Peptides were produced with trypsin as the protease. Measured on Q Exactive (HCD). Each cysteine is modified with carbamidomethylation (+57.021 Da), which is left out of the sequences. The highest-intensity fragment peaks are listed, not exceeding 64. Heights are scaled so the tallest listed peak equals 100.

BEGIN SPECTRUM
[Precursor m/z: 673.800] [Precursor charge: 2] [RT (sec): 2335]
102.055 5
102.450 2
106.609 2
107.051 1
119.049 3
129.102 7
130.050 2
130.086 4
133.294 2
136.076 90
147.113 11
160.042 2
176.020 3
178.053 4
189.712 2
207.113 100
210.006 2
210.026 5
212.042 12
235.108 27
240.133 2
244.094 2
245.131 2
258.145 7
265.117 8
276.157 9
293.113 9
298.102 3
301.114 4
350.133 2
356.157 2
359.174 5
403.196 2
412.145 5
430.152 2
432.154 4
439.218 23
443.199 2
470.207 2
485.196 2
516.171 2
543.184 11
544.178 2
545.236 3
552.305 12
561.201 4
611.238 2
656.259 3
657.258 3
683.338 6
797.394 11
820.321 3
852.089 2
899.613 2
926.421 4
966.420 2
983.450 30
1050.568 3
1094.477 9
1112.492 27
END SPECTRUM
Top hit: AYEGENMLYEK
Assignment confidence: almost certain
Modifications: none
Bond coverage: 9 of 10
Measured neutral mass: 1345.585 Da
Order taken from the database: A1-Y2
Peaks accounted for:
207.113	a2
136.076	Imm-Y
983.450	y8
1112.492	y9
235.108	b2
439.218	y3
552.305	y4
147.113	y1
797.394	y6
1094.477	y9-H2O
276.157	y2
293.113	int. YE
265.117	int. YE-CO
129.102	y1-H2O
258.145	y2-H2O
683.338	y5
102.055	Imm-E
359.174	int. NML
432.154	int. GENM
926.421	y7
130.086	y1-NH3
301.114	int. GEN
350.133	int. YEG
244.094	int. EN
245.131	int. ML
966.420	y8-NH3